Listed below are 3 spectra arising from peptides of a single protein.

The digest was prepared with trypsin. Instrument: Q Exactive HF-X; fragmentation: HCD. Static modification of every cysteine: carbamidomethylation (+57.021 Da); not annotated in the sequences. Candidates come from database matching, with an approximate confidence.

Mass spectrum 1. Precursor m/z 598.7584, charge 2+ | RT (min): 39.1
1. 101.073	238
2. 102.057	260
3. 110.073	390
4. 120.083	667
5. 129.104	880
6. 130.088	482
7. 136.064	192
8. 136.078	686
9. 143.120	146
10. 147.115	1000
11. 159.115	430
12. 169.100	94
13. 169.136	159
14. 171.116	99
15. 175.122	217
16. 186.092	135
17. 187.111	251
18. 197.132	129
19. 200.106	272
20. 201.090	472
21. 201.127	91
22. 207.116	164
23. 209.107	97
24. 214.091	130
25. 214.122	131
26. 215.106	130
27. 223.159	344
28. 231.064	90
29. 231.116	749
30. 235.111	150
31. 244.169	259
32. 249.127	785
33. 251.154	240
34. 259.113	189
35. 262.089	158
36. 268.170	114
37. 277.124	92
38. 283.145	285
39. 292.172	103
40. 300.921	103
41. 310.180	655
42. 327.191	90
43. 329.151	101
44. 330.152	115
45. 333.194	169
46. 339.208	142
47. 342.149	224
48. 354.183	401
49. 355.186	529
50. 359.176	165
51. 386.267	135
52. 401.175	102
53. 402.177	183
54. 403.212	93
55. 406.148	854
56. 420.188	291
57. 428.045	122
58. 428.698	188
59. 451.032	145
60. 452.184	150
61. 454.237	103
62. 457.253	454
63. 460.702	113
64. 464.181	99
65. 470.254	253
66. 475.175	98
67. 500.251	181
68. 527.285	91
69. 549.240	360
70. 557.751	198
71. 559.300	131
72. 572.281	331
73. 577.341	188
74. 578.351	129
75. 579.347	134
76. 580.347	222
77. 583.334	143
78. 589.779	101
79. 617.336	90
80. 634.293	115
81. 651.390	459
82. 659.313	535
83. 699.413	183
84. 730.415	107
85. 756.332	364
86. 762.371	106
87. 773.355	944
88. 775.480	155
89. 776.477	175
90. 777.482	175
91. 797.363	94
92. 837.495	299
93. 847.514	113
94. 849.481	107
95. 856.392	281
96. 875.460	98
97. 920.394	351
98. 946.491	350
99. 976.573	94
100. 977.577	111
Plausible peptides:
#1 EFM(ox)NSDFYK (confidence 99%)
What each peak is: 147.115 = y1 +K; 310.180 = y2 +Y; 457.253 = y3 +F; 572.281 = y4 +D; 659.313 = y5 +S; 773.355 = y6 +N; 920.394 = y7 +M(ox); 460.702 = y7(2+); 277.124 = b2 +EF; 129.104 = y1-18; 130.088 = y1-17; 292.172 = y2-18; 756.332 = y6-17; 856.392 = y7-64; 428.698 = y7-64(2+); 452.184 = y7-17(2+); 259.113 = b2-18; 406.148 = b3-18; 102.057 = a1; 249.127 = a2; 464.181 = int NSDF; 120.083 = immonium F; 136.078 = immonium Y

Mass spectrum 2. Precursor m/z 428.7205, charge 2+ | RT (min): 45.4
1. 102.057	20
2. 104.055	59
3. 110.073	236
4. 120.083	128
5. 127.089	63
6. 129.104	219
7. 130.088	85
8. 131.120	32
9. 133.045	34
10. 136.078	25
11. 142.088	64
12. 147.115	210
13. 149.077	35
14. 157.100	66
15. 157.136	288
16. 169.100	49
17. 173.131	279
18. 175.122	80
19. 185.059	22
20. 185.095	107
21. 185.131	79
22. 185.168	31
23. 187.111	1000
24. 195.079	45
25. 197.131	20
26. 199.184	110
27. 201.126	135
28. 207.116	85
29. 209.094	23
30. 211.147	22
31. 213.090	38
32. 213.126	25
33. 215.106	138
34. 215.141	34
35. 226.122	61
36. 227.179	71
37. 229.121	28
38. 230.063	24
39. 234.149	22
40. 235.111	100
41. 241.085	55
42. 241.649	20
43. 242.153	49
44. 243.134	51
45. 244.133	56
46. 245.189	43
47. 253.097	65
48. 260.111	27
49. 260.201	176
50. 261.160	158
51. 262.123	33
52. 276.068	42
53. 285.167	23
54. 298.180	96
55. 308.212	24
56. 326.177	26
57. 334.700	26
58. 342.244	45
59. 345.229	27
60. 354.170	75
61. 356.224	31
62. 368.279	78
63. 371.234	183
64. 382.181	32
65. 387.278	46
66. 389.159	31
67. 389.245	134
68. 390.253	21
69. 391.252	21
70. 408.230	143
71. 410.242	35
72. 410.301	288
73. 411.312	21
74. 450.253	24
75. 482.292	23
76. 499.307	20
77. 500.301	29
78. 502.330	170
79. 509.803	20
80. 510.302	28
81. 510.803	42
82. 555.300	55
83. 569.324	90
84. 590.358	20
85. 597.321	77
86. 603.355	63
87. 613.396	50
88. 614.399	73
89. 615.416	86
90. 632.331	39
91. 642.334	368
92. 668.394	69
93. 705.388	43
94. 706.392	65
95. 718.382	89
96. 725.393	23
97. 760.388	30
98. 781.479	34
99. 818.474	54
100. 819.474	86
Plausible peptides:
#1 DVSFFNK (confidence 99%)
What each peak is: 147.115 = y1 +K; 261.160 = y2 +N; 408.230 = y3 +F; 555.300 = y4 +F; 642.334 = y5 +S; 215.106 = b2 +DV; 129.104 = y1-18; 130.088 = y1-17; 244.133 = y2-17; 187.111 = a2; 382.181 = int SFF; 120.083 = immonium F
Probably co-isolated: CDLLIVSHGIR/3 at m/z 428.24, with 175.122 = y1; 276.068 = b2; 345.229 = y3; 482.292 = y4; 569.324 = y5; 668.394 = y6; 781.479 = y7

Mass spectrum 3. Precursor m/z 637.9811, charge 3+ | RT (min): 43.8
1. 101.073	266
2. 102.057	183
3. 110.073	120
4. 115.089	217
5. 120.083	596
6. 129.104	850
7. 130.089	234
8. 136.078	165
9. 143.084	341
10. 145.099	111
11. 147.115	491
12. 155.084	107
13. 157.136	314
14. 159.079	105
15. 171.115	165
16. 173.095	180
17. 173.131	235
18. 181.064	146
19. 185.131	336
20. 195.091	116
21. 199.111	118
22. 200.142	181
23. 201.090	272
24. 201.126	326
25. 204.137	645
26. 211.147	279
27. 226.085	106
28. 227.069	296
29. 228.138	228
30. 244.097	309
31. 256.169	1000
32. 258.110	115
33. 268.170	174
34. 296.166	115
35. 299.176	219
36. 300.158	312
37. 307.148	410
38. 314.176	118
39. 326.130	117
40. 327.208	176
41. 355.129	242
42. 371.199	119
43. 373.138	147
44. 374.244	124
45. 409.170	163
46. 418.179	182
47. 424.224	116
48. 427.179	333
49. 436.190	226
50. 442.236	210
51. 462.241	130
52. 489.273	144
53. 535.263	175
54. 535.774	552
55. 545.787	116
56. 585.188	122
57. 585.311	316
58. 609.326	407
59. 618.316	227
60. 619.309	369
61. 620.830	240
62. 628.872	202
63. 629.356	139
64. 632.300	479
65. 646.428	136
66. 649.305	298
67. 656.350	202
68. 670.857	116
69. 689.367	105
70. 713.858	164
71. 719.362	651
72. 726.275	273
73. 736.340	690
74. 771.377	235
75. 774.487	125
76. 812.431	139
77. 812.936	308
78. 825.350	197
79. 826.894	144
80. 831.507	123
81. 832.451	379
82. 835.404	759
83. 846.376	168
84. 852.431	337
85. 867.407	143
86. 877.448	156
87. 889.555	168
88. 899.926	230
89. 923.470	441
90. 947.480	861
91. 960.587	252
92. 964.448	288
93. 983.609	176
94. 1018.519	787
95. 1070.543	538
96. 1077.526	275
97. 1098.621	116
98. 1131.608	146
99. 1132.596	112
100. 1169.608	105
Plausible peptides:
#1 ISDFKDEIEVSNVECK (confidence 99%)
What each peak is: 147.115 = y1 +K; 307.148 = y2 +C; 436.190 = y3 +E; 535.263 = y4 +V; 649.305 = y5 +N; 736.340 = y6 +S; 835.404 = y7 +V; 964.448 = y8 +E; 899.926 = y15(2+); 201.126 = b2 +IS; 296.166 = b5(2+) +DFK; 1077.526 = b9; 129.104 = y1-18; 130.089 = y1-17; 418.179 = y3-18; 173.131 = a2; 632.300 = precursor-17(3+); 102.057 = immonium E; 120.083 = immonium F
Probably co-isolated: QDQDDAAVFAYDRVDGK/3 at m/z 638.30, with 204.137 = y2; 244.097 = b2; 689.367 = y6; 852.431 = y7; 923.470 = y8; 1070.543 = y9; 1169.608 = y10

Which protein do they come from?
Uncharacterized protein (CNY62_02905, A0A291BW23, Brochothrix thermosphacta).

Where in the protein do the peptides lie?
ISDFKDEIEVSNVECK (234-249), DVSFFNK (355-361), EFMNSDFYK (965-973).

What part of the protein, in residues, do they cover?
Out of 1141 residues, 32; that is 3%.